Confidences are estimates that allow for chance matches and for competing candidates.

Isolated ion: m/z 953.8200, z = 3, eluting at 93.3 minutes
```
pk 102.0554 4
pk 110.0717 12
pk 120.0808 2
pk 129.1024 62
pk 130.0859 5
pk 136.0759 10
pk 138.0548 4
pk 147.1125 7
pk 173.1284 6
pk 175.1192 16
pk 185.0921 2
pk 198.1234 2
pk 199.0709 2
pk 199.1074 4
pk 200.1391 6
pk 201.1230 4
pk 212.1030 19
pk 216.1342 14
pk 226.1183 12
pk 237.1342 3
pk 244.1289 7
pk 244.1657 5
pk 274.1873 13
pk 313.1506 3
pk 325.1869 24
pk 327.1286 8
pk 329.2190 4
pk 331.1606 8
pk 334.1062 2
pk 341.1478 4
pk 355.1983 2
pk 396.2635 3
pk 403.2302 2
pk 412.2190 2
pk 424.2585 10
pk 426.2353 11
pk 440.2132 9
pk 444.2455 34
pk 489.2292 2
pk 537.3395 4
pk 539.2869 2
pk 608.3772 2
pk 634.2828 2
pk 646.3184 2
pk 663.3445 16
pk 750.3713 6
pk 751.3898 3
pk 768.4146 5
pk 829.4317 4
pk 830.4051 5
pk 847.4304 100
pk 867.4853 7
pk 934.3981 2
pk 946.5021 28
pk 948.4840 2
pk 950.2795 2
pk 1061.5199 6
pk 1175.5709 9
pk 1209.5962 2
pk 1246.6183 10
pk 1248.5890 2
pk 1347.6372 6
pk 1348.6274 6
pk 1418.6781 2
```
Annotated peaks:
mz,ion
175.1192,y1+
274.1873,y2+
403.2302,y3+
663.3445,y5+
750.3713,y6+
847.4304,y7+
946.5021,y8+
1061.5199,y9+
1175.5709,y10+
1246.6183,y11+
1347.6372,y12+
1418.6781,y13+
201.1230,b2+
329.2190,b3+
444.2455,b4+
768.4146,b7+
867.4853,b8+
646.3184,y5-NH3+
829.4317,y7-H2O+
830.4051,y7-NH3+
426.2353,b4-H2O+
751.3898,b7-NH3+
948.4840,b18-H2O++
173.1284,a2+
185.0921,int(PS)
198.1234,int(SK-H2O)
200.1391,int(AK)
212.1030,int(PN)
216.1342,int(SK)
244.1289,int(KD)
313.1506,int(SKD-H2O)
325.1869,int(PNI)
327.1286,int(DPN)
331.1606,int(SKD)
334.1062,int(M[+15.9949]DA)
424.2585,int(PNIV)
440.2132,int(DPNI)
537.3395,int(PNIVI)
608.3772,int(PNIVIA)
102.0554,imm. E
136.0759,imm. Y
Candidate: LSKDPNIVIAKM[+15.9949]DATANDVPSPYEVR - 99%
Formula: C124H203N33O42S
Theoretical neutral mass: 2858.4484 Da
Share of listed intensity explained: 74%
Bond coverage: 17 of 25

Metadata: The biological source of the sample is Homo sapiens. The sample: material: primary fibroblasts; treatment: untreated control; extract: cytoplasmic fraction; method: LC-MS/MS data-dependent, Q Exactive, label-free. Protease for the digest: trypsin. Fragmentation = HCD.